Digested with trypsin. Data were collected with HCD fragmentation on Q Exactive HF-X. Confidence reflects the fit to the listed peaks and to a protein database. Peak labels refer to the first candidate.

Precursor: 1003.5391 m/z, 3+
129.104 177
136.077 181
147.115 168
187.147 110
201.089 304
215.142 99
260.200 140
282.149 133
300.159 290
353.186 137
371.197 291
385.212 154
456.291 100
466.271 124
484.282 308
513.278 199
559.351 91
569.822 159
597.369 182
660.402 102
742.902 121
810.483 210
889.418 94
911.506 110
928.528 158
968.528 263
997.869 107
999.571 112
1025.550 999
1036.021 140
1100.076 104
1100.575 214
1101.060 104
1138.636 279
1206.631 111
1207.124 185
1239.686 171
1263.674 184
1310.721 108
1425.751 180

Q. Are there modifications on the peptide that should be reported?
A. Nope.

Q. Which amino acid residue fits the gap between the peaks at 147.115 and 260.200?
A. The gap comes to 113.085. The residue that fits is leucine or isoleucine (L/I), residue mass 113.084.

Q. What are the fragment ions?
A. y1 = 147.115, y2 = 260.200, y3++ = 187.147, y5 = 559.351, y6 = 660.402, y9 = 911.506, y10 = 968.528, y11 = 1025.550, y11++ = 513.278, y12 = 1138.636, y12++ = 569.822, y13 = 1239.686, y14 = 1310.721, y15 = 1425.751, y21++ = 1036.021, y22++ = 1100.076, y24++ = 1206.631, b2 = 201.089, b3 = 300.159, b4 = 371.197, b5 = 484.282, b6 = 597.369, b8 = 810.483, b14++ = 742.902, y1-H2O = 129.104, b3-H2O = 282.149, b4-H2O = 353.186, b5-H2O = 466.271, a5 = 456.291, parent-NH3+++ = 997.869, int TL = 215.142, immonium Y = 136.077, y22++ isotope = 1100.575, y24++ isotope = 1207.124

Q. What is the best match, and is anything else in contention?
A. EAVALLNVKPDGNYVDATLGGGGHTGEILK [0.99]

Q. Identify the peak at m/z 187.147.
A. m/z 187.147 is y3++: the last 3 residues (ILK), charge 2+.

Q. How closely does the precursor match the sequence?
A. Calculated m/z 1003.5278 implies an error of +11.3 ppm.

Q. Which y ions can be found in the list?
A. y1, y2, y3, y5, y6, y9, y10, y11, y12, y13, y14, y15, y21, y22 and y24.